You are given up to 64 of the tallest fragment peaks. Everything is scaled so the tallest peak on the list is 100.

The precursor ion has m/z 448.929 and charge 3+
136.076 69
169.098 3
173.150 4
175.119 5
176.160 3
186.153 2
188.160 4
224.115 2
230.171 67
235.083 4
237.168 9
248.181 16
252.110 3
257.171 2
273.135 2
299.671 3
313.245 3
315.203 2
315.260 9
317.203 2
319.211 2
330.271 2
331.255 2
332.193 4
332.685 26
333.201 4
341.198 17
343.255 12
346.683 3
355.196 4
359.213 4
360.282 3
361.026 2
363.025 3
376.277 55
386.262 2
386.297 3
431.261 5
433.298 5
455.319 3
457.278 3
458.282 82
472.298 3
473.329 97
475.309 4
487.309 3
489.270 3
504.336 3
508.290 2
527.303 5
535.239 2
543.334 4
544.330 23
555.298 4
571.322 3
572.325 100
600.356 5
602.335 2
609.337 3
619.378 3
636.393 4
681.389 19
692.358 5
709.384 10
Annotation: immonium Y 136.076; internal NH-CO 224.115; cleaved tag 230.171; y(2)²⁺ 237.168; internal NH 252.110; a(1) 315.260; b(1) 343.255; b(4)-NH3²⁺ 346.683; b(4)²⁺ 355.196; y(1) 376.277; y(2)-H2O 455.319; b(2) 458.282; y(2) 473.329; a(3) 544.330; b(3)-NH3 555.298; b(3) 572.325; y(3) 636.393; a(4) 681.389; b(4)-NH3 692.358; b(4) 709.384
Putative IDs:
1. [TMT6plex]-IDNHYPK[TMT6plex] (confidence 99%)
Mods: a TMT 6/10/11-plex tag on the N-terminus and a TMT 6/10/11-plex tag on K7
Elemental formula: C56[13C]8H99N13[15N]2O16
Explained intensity: 76%
Bonds covered: 6 of 6
Measured neutral mass: 1343.765 Da
Residues the ladder does not order: none

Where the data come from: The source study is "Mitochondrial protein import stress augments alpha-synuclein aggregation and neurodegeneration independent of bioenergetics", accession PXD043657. Organism: Mus musculus. Sample details: material: spinal cord, Triton X-100 insoluble fraction; extract: 0.5% Triton X-100 insoluble fraction. Protease: trypsin. Acquisition was done on Orbitrap Fusion Lumos.